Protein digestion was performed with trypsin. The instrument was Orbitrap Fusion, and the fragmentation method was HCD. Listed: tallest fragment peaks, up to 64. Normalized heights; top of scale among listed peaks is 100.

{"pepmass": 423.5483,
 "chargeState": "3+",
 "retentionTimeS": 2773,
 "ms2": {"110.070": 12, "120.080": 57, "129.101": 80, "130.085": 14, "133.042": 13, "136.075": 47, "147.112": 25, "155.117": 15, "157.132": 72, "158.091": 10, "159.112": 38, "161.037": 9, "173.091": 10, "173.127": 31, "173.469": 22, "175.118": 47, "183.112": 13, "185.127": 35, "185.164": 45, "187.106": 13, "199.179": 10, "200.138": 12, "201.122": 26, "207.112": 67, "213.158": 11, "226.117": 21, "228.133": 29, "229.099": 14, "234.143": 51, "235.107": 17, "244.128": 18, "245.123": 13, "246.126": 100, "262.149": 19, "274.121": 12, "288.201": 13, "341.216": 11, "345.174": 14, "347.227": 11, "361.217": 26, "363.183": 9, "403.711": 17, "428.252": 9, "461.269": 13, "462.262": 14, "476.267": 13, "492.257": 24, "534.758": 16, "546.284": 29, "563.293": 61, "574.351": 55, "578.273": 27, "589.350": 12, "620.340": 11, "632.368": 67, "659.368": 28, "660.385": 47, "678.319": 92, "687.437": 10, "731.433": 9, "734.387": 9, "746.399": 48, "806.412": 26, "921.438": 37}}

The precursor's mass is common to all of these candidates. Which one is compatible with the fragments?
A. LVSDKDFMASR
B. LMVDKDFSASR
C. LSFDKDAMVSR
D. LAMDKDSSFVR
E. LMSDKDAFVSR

Which one? C, LSFDKDAMVSR. b and y ions matched to peaks: 4 for A, 3 for B, 12 for C, 3 for D and 4 for E.

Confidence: 99%
Ion assignments: 120.08 (F immonium) | 158.09 (y1-NH3) | 173.13 (a2) | 175.12 (y1) | 183.11 (b2-H2O) | 201.12 (b2) | 245.12 (y2-NH3) | 262.15 (y2) | 361.22 (y3) | 403.71 (y7^2) | 492.26 (y4) | 534.76 (y9^2) | 563.29 (y5) | 578.27 (y10^2) | 678.32 (y6) | 806.41 (y7) | 921.44 (y8)